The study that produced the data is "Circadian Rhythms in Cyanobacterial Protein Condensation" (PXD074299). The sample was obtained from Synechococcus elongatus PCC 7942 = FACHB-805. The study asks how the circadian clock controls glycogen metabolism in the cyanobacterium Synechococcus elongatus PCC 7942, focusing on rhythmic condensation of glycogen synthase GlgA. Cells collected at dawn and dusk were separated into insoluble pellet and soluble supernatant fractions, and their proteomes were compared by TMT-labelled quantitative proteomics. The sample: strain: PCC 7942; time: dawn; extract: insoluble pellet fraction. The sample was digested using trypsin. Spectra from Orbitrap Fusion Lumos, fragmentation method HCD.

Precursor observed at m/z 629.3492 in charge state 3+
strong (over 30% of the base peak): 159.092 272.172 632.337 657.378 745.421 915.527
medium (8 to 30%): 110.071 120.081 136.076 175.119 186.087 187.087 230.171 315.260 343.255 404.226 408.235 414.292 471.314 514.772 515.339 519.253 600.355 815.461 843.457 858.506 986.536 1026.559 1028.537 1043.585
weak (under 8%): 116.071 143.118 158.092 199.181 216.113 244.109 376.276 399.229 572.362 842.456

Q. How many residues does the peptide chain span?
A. It has 15 residues.

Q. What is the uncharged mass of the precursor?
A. Taking the proton mass 1.00728 off the m/z and then multiplying by 3 gives 1885.026 Da.

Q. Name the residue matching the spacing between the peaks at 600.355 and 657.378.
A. The distance between the peaks is 57.023, which fits the residue mass of glycine (G), 57.021.

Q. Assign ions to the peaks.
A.
| m/z | ion |
|---|---|
| 175.12 | y1 |
| 404.23 | y3 |
| 519.25 | y4 |
| 632.34 | y5 |
| 745.42 | y6 |
| 858.51 | y7 |
| 915.53 | y8 |
| 1043.59 | y9 |
| 343.26 | b1 |
| 414.29 | b2 |
| 471.31 | b3 |
| 600.36 | b4 |
| 657.38 | b5 |
| 843.46 | b6 |
| 1028.54 | b8 |
| 158.09 | y1-17 |
| 1026.56 | y9-17 |
| 315.26 | a1 |
| 572.36 | a4 |
| 815.46 | a6 |
| 186.09 | internal QG |
| 216.11 | internal GW-28 |
| 244.11 | internal GW |
| 159.09 | imm W |
| 230.17 | whole tag |

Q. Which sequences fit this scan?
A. {"(+229.16)-IAGEGWQGLLLDQTR": 0.99}

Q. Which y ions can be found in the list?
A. y1, y3, y4, y5, y6, y7, y8 and y9.

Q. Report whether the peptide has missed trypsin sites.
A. It has none.